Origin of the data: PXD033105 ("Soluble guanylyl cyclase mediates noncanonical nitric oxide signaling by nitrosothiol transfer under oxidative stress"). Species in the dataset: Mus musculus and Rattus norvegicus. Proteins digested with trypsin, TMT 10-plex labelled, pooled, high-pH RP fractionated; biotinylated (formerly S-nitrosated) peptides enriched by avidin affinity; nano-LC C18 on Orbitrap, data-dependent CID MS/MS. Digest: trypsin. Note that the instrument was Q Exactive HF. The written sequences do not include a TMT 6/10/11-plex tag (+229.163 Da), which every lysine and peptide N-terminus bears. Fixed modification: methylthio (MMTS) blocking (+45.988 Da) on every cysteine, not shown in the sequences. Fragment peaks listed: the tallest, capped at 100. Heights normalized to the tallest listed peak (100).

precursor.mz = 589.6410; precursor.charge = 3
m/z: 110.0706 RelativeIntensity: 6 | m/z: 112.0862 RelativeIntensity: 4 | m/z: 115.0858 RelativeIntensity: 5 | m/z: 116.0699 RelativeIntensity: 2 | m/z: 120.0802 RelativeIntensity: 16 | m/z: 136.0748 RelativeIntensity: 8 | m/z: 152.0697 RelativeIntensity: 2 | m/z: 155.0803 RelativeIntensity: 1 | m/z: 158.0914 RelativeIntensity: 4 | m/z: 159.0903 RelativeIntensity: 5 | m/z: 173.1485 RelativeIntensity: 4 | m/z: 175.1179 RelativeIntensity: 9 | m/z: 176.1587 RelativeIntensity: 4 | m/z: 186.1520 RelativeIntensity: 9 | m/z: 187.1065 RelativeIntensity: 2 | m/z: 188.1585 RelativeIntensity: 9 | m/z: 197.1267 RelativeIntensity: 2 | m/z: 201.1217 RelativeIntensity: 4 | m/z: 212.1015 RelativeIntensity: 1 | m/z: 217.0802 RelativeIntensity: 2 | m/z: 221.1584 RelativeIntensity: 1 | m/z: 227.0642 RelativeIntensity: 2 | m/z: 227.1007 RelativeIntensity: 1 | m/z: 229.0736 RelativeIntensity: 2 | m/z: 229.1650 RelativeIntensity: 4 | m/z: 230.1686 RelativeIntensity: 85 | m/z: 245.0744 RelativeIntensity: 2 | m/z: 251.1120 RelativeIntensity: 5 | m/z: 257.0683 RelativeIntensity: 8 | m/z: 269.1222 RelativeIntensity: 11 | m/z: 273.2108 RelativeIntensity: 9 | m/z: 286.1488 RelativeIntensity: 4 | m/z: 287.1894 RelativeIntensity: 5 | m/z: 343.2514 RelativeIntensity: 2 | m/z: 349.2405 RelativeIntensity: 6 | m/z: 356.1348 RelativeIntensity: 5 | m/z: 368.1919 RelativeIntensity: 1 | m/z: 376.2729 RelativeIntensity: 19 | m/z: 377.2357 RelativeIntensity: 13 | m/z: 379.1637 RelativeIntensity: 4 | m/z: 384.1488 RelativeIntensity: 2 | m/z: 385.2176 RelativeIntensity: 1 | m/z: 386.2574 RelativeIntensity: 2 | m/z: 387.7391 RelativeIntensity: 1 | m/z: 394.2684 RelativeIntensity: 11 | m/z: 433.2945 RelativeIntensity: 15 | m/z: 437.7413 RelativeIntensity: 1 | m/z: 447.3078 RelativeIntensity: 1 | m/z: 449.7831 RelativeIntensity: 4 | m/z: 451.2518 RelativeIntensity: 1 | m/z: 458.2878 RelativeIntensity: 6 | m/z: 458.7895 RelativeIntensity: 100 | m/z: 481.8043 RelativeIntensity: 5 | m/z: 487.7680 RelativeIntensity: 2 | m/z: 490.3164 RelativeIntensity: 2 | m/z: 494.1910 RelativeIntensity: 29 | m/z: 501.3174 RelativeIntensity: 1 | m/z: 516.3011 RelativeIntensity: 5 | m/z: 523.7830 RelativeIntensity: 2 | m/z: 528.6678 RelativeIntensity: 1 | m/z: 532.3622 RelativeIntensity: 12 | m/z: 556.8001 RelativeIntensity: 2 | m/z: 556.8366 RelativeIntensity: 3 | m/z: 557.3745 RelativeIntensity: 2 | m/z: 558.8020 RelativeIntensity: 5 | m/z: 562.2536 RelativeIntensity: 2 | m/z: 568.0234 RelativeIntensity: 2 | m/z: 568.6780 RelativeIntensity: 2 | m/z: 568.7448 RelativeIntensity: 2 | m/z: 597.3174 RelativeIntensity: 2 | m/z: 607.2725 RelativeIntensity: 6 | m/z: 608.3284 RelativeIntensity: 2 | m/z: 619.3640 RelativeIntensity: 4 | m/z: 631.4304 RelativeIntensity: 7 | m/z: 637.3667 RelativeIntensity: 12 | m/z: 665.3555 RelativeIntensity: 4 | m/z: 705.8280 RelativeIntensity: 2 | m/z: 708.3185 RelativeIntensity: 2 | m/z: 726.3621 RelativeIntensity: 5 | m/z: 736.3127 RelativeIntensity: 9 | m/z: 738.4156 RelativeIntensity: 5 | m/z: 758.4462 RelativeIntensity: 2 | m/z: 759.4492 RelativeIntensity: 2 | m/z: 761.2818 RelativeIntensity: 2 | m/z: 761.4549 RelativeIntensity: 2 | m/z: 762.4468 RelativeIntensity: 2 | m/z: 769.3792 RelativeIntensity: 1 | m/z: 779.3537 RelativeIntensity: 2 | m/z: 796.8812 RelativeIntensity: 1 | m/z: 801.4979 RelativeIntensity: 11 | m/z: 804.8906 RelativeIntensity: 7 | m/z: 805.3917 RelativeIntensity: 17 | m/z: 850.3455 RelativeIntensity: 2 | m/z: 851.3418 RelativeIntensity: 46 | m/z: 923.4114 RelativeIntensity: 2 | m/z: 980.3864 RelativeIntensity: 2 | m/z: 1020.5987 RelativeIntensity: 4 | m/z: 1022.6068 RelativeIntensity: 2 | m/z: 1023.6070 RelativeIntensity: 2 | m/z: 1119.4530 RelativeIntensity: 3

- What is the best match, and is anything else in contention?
  * CDLEDERVVGK [99%]

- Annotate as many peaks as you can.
  458.7895 y6 2+, 230.1686 tag ion, 851.3418 b5, 494.1910 b2, 376.2729 y1, 433.2945 y2, 532.3622 y3, 637.3667 y9 2+, 394.2684 y5 2+, 736.3127 b4, 631.4304 y4, 607.2725 b3, 516.3011 y7 2+, 112.0862 immonium R-NH3, 286.1488 internal ER, 449.7831 y6-H2O 2+, 379.1637 b1, 1119.4530 b7-NH3, 245.0744 internal ED, 980.3864 b6, 568.7448 b7 2+, 217.0802 internal ED-CO, 708.3185 a4, 227.0642 internal ED-H2O, 385.2176 internal ERV

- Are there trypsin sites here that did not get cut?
  After R7; 1 in total.

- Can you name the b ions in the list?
  b1, b2, b3, b4, b5, b6 and b7.

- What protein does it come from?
  Ras-related protein Rap-1A (Rap1a, P62835, Mus musculus), residues 118 to 128; number of other genes with the same peptide: 5.